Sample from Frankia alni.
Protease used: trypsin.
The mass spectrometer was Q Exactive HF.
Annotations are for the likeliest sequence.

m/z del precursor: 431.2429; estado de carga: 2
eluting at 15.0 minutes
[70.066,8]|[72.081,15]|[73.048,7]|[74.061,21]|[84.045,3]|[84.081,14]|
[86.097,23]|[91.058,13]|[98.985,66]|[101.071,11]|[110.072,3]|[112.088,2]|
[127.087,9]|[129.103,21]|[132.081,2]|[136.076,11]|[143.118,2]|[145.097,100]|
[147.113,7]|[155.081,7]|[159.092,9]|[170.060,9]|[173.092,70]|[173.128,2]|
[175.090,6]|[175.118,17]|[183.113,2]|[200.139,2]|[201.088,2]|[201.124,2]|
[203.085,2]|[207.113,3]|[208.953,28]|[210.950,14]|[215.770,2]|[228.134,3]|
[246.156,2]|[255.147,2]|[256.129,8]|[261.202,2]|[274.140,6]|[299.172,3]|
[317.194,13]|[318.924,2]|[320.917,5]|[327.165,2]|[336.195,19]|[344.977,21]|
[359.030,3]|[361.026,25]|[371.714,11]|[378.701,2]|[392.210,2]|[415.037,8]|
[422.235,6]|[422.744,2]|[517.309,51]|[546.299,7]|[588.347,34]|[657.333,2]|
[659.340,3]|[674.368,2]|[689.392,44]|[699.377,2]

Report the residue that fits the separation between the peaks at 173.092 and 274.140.
The spacing of 101.048 matches threonine (T), whose residue mass is 101.048.

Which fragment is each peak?
mz,ion
175.118,y1 +R
246.156,y2 +A
317.194,y3 +A
517.309,y5 +SL
588.347,y6 +A
689.392,y7 +T
173.092,b2 +TA
274.140,b3 +T
336.195,y7-H2O^2
371.714,y8-H2O^2
155.081,b2-H2O
256.129,b3-H2O
327.165,b4-H2O
74.061,a1
145.097,a2
422.235,precursor-H2O^2
173.128,internal-SL-CO
183.113,internal-SL-H2O
201.124,internal-SL
86.097,immonium L/I
112.088,immonium R-NH3

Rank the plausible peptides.
TATASLAAR
Confidence: 0.99